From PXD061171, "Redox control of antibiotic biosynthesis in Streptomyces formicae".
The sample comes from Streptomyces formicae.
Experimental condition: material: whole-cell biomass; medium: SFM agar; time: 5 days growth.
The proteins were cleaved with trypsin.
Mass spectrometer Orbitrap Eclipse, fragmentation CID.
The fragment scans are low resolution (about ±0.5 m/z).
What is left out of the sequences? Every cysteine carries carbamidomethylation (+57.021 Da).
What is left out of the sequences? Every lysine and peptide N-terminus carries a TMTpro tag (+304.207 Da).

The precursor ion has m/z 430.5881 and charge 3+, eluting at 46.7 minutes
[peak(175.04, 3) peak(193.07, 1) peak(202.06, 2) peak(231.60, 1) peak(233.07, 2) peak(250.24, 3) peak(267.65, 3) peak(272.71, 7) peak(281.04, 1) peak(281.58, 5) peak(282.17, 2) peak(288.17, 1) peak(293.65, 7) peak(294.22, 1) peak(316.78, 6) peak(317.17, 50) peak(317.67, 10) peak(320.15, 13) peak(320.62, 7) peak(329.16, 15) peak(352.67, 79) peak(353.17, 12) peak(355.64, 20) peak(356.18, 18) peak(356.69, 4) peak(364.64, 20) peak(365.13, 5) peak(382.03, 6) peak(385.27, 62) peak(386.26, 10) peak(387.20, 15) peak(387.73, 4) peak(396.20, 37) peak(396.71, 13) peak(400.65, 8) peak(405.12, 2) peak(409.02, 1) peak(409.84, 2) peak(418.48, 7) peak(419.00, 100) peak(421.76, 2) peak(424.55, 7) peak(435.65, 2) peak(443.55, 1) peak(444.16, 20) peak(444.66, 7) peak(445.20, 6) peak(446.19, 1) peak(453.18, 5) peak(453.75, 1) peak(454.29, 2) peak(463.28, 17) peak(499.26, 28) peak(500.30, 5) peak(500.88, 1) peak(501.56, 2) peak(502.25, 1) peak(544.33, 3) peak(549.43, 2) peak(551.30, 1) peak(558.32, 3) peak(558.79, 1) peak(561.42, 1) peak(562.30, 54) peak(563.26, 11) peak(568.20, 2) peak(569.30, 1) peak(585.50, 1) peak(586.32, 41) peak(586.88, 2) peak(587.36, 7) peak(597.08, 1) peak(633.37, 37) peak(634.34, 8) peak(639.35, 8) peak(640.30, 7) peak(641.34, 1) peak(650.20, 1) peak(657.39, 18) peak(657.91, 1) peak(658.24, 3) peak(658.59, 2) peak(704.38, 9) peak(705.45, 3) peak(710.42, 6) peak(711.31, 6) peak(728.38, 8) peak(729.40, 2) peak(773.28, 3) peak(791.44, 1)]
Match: GTVAASNPIR (confident)
Formula: C49[13C]7H97N15[15N]2O17; Matched intensity: 66%; Protein: Flagellar hook-length control protein FliK (KY5_7610, A0A291QM47); Residues: 100-109; Precursor neutral mass: 1288.742 Da
Matched peaks: 175.04 is y1, 385.27 is y3, 499.26 is y4, 586.32 is y5, 293.65 is y5^2+, 657.39 is y6, 329.16 is y6^2+, 728.38 is y7, 364.64 is y7^2+, 463.28 is b2, 562.30 is b3, 633.37 is b4, 317.17 is b4^2+, 704.38 is b5, 352.67 is b5^2+, 396.20 is b6^2+, 558.32 is b9^2+, 639.35 is y6-18, 320.15 is y6-18^2+, 710.42 is y7-18, 355.64 is y7-18^2+, 544.33 is b3-18, 387.20 is b6-18^2+, 444.16 is b7-18^2+, 386.26 is y3 isotope, 500.30 is y4 isotope, 563.26 is b3 isotope, 634.34 is b4 isotope, 705.45 is b5 isotope, 729.40 is y7 isotope